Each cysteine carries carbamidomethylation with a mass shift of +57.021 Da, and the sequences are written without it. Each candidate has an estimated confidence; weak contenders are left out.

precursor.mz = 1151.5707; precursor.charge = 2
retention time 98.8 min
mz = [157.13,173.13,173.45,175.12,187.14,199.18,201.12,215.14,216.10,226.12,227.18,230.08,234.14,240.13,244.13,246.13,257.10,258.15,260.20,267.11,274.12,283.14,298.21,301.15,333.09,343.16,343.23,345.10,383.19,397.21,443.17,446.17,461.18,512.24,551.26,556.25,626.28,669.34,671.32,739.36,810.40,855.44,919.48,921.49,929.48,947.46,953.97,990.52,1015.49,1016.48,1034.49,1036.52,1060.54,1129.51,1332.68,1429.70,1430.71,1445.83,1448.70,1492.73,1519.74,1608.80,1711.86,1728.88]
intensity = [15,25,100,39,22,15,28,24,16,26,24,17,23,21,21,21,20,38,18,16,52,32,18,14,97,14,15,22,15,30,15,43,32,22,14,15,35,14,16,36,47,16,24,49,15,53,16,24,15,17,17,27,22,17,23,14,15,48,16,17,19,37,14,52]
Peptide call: ICGDKPLACNILHALNDYSK (0.50); or ICGDKPLACNILHAINDYSK (0.50)
Leucine and isoleucine cannot be told apart here.
Observed mass: 2301.127 Da
Matched peaks for the leading candidate: 234.14 = y2, 246.13 = a2, 274.12 = b2, 301.15 = int GDK, 333.09 = int CGD, 343.16 = int LND, 397.21 = y3, 446.17 = b4, 461.18 = int CGDK, 512.24 = y4, 556.25 = b5-H2O, 626.28 = y5, 669.34 = b12-H2O++, 671.32 = b6, 739.36 = y6, 810.40 = y7, 855.44 = b8, 947.46 = y8, 1060.54 = y9, 1129.51 = b10, 1429.70 = y12-H2O, 1430.71 = y12-H2O 13C, 1492.73 = b13, 1711.86 = y15-NH3, 1728.88 = y15

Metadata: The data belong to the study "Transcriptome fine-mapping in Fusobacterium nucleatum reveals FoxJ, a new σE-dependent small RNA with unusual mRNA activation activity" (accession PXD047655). The biological source of the sample is Fusobacterium nucleatum subsp. nucleatum ATCC 23726. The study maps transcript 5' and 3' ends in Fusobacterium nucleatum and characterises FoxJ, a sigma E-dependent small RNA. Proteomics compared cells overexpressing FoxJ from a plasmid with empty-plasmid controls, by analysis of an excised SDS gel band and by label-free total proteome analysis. The sample: strain: ATCC 23726; material: cells; genome: NZ_CP028109.1. Protease used: trypsin. Measured on Orbitrap Fusion (HCD).